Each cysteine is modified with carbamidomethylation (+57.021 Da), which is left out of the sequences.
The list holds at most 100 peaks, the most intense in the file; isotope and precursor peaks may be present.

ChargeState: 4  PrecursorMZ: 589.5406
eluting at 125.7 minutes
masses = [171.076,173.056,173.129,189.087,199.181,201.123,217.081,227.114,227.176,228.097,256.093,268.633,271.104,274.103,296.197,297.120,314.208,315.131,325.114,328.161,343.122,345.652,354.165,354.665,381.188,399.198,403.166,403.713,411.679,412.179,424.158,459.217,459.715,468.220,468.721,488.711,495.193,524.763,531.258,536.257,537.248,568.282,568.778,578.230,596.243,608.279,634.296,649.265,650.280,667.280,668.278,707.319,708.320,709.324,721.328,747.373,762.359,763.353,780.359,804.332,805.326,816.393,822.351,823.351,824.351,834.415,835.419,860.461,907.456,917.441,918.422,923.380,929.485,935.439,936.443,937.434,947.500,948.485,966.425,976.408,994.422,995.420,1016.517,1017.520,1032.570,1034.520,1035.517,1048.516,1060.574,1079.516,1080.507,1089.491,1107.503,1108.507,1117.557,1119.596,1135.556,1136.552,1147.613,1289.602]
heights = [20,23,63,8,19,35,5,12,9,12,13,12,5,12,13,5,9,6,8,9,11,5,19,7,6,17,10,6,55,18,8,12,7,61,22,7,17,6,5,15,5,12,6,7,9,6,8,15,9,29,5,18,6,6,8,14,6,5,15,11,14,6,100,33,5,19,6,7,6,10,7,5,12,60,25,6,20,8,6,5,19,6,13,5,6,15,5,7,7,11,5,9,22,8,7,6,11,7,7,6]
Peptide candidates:
- GDTSGAYRDALLSIIN[+0.9840]GNHATAH, probability 0.99
Mods: deamidation on N16; Chemical formula: C99H155N31O36; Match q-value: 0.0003; Protein match: Annexin (nex-1, G5EEA8); Residues: 300-322; Taxon: Caenorhabditis elegans
Fragment matches: 227.114 is y2 +AH, 328.161 is y3 +T, 399.198 is y4 +A, 536.257 is y5 +H, 268.633 is y5²⁺, 707.319 is y7 +GN, 354.165 is y7²⁺, 822.351 is y8 +N[+0.9840], 411.679 is y8²⁺, 935.439 is y9 +I, 468.220 is y9²⁺, 1048.516 is y10 +I, 524.763 is y10²⁺, 1135.556 is y11 +S, 568.282 is y11²⁺, 173.056 is b2 +GD, 274.103 is b3 +T, 923.380 is b9, 994.422 is b10 +A, 1107.503 is b11 +L, 381.188 is y4-H2O, 345.652 is y7-NH3²⁺, 804.332 is y8-H2O, 805.326 is y8-NH3, 403.166 is y8-NH3²⁺, 459.217 is y9-H2O²⁺, 256.093 is b3-H2O, 343.122 is b4-H2O, 976.408 is b10-H2O, 488.711 is b10-H2O²⁺, 1089.491 is b11-H2O, 1289.602 is b13-H2O, 816.393 is b16-NH3²⁺, 966.425 is a10, 1079.516 is a11, 171.076 is internal-TS-H2O, 173.129 is internal-LS-CO, 189.087 is internal-TS, 199.181 is internal-LL-CO, 201.123 is internal-LS, 217.081 is internal-DT, 227.176 is internal-LL, 296.197 is internal-LLS-H2O, 314.208 is internal-LLS, 424.158 is internal-N[+0.9840]GNH, 354.665 is y7²⁺ iso1, 412.179 is y8²⁺ iso1, 459.715 is y9-H2O²⁺ iso1, 468.721 is y9²⁺ iso1, 708.320 is y7 iso1, 823.351 is y8 iso1, 824.351 is y8 iso2, 936.443 is y9 iso1, 995.420 is b10 iso1, 1108.507 is b11 iso1, 1136.552 is y11 iso1

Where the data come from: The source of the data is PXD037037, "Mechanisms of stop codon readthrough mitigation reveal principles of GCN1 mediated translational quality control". The study covers Caenorhabditis elegans and Homo sapiens. Proteins were proteolysed with trypsin. Setup: Q Exactive HF, HCD.